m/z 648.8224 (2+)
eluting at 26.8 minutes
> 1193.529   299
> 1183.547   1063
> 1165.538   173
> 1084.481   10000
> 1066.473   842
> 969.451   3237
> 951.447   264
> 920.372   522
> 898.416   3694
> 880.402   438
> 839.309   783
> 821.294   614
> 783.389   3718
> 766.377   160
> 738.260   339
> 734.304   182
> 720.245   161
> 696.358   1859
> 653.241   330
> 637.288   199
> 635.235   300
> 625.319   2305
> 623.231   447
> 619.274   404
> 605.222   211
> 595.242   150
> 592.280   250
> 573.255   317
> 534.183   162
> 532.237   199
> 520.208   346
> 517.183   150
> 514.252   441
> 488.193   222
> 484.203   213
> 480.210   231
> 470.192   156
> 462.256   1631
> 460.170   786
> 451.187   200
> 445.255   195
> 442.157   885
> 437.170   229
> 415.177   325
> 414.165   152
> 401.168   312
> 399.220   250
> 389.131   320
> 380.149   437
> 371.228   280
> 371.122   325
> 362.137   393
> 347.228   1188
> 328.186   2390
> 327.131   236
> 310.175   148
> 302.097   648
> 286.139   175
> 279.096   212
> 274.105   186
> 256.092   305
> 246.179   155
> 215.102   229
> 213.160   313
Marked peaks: 213.16 (b2); 215.10 (VD internal); 246.18 (y2); 256.09 (ADS-18 internal); 274.11 (ADS internal); 279.10 (YD internal); 286.14 (VDA internal); 302.10 (DAD internal); 310.18 (b3-18); 328.19 (b3); 347.23 (y3); 371.23 (a4); 389.13 (DADS internal); 399.22 (b4); 401.17 (VDAD internal); 437.17 (DSAY internal); 462.26 (y4); 514.25 (b5); 592.28 (y11^2); 625.32 (y5); 696.36 (y6); 783.39 (y7); 880.40 (y8-18); 898.42 (y8); 951.45 (y9-18); 969.45 (y9); 1066.47 (y10-18); 1084.48 (y10); 1165.54 (y11-18); 1183.55 (y11)
Peptide matches:
1. LVDADSAYDTVK [0.99]
Chemical formula: C56H89N13O22
Monoisotopic mass: 1295.6245 Da
Precursor mass error: +4.4 ppm
Intensity explained: 77%
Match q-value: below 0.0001
From protein: TonB-dependent receptor (CCNA_03248, A0A0H3CB68)
Protein's organism: Caulobacter vibrioides
Order not shown by the fragments: V11-K12

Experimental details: In terms of species, the sample is from Caulobacter vibrioides NA1000. Sample details: strain: NA1000; material: whole cells. Digestion of the proteins employed trypsin. MS instrument: timsTOF Pro.